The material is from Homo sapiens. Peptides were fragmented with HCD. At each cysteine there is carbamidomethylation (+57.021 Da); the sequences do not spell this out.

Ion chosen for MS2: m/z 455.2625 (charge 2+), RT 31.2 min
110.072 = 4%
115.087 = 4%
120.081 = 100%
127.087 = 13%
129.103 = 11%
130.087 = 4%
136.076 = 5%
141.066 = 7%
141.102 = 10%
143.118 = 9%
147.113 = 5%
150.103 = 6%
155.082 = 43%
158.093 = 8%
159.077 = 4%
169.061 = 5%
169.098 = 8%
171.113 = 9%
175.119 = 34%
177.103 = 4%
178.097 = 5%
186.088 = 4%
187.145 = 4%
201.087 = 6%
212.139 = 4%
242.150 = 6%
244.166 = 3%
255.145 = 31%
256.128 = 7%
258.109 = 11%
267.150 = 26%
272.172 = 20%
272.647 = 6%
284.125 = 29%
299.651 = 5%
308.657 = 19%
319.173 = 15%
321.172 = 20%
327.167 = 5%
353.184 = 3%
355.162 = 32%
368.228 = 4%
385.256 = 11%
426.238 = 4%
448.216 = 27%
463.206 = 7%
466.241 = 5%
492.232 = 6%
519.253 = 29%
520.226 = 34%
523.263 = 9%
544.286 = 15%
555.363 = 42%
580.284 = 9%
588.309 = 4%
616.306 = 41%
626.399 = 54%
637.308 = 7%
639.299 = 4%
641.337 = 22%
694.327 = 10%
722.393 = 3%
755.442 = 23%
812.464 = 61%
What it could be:
#1 PGEAVALPR (prob. 0.99)
Explained intensity: 47% | Bond coverage: 7 of 8 | Organism: Homo sapiens | Precursor neutral mass: 908.510 Da | Order not shown by the fragments: V5-A6
Assignments:
  175.119 y1
  272.172 y2
  385.256 y3
  555.363 y5
  626.399 y6
  755.442 y7
  812.464 y8
  155.082 b2
  284.125 b3
  355.162 b4
  158.093 y1-17
  255.145 y2-17
  368.228 y3-17
  127.087 a2
  256.128 a3
  327.167 a4
  143.118 int(AV-28)
  171.113 int(AV)
  201.087 int(EA)
  242.150 int(AVA)
  258.109 int(GEA)